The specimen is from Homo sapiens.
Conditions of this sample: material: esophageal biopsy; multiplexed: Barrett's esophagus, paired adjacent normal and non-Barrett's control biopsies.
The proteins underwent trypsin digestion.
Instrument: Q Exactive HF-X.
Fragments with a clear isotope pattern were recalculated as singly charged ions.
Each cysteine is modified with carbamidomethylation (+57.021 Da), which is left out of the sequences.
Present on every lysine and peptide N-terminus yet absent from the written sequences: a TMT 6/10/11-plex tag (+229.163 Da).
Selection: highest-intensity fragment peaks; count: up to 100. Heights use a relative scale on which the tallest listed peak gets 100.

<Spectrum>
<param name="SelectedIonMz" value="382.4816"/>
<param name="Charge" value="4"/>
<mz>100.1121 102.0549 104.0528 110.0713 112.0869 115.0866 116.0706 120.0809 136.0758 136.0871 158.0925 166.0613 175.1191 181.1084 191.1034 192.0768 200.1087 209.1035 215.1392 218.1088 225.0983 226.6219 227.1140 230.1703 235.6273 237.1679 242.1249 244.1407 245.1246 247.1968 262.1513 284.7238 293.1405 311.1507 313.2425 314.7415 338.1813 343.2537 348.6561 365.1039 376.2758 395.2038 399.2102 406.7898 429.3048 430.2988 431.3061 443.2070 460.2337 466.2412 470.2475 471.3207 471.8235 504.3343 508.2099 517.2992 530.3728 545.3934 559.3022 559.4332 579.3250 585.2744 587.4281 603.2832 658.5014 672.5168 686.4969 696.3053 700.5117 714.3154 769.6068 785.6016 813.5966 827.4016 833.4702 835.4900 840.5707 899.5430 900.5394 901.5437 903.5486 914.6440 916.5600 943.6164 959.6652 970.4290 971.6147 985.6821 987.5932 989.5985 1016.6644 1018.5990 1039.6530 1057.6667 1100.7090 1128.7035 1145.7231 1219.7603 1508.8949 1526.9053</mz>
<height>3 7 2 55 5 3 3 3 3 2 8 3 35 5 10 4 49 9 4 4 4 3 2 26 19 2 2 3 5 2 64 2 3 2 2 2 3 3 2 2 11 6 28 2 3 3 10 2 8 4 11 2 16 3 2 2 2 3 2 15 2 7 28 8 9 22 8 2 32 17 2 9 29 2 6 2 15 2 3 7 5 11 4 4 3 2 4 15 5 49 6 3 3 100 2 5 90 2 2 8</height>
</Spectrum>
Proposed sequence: KILEDAHSR, 99%
PTMs: only the fixed ones
Calculated mass: 1525.8982 Da
Intensity explained: 63%
Bonds covered: 8 of 8
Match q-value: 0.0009
Taxon: Homo sapiens
Measured neutral mass: 1525.897 Da
Order not fixed by the main ion series: none
Peak assignments:
- imm E, 102.0549
- imm H, 110.0713
- imm R-17, 112.0869
- y1-17, 158.0925
- y1, 175.1191
- int. AH-28, 181.1084
- y3-18^2, 191.1034
- y3^2, 200.1087
- int. AH, 209.1035
- int. HS, 225.0983
- y4-18^2, 226.6219
- y4-17^2, 227.1140
- whole tag, 230.1703
- y4^2, 235.6273
- y2-18, 244.1407
- y2-17, 245.1246
- y2, 262.1513
- y5^2, 293.1405
- y6-18^2, 348.6561
- y3, 399.2102
- y4, 470.2475
- b4^2, 471.8235
- a1, 559.4332
- y5, 585.2744
- b1, 587.4281
- a2, 672.5168
- y6-18, 696.3053
- b2, 700.5117
- y6, 714.3154
- a3, 785.6016
- b3, 813.5966
- y7, 827.4016
- b5-18, 1039.6530
- b5, 1057.6667
- a6, 1100.7090
- b6, 1128.7035
- p, 1526.9053